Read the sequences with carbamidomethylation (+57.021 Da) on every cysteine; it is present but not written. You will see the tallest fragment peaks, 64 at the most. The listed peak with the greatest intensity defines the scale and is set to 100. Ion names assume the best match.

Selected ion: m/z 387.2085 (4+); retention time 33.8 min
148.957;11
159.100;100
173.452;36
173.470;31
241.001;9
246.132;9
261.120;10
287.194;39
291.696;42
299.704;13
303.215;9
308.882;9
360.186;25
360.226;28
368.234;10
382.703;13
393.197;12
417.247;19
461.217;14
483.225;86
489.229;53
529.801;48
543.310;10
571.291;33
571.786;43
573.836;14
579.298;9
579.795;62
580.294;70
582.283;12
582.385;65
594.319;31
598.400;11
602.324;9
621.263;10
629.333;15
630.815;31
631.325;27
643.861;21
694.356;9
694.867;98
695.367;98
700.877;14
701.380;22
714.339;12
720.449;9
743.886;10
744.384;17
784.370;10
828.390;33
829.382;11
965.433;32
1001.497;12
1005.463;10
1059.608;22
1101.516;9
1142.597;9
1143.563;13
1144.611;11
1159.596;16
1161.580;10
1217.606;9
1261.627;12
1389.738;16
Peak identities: 303.215 -> y2, 598.400 -> y5, 159.100 -> z1, 287.194 -> z2, 582.385 -> z5, 291.696 -> z5++, 360.226 -> z6++, 417.247 -> z7++, 529.801 -> z9++, 594.319 -> z10++, 643.861 -> z11++, 700.877 -> z12++, 261.120 -> c2, 360.186 -> c3, 489.229 -> c4, 714.339 -> c6, 828.390 -> c7, 965.433 -> c8, 483.225 -> c8++, 1161.580 -> c10, 630.815 -> c11++, 694.867 -> c12++, 720.449 -> z6+H, 1059.608 -> z9+H, 695.367 -> c12++ isotope, 701.380 -> z12++ isotope
ID: ENVEQPNHVPVKR
Conf.: 0.99
Modified residues: none
Theoretical neutral mass: 1544.8059 Da
Source protein: Inactive phospholipase C-like protein 2 (Plcl2, Q8K394)
Location: 600-612
Species: Mus musculus
Stretches of unproven order: Q5-P6, V9-P10

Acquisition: The sample under study is from Mus musculus. Cross-linking mass spectrometry with the MS-cleavable cross-linker DSSO was used to map protein-protein interactions and complex architecture in synaptosome and microsome fractions from mouse hippocampus and cerebellum. Each preparation was fractionated by strong cation exchange and the later, higher-charged fractions were analysed by LC-MS. enzyme=trypsin. Data were collected with ETD fragmentation on LTQ Orbitrap Elite.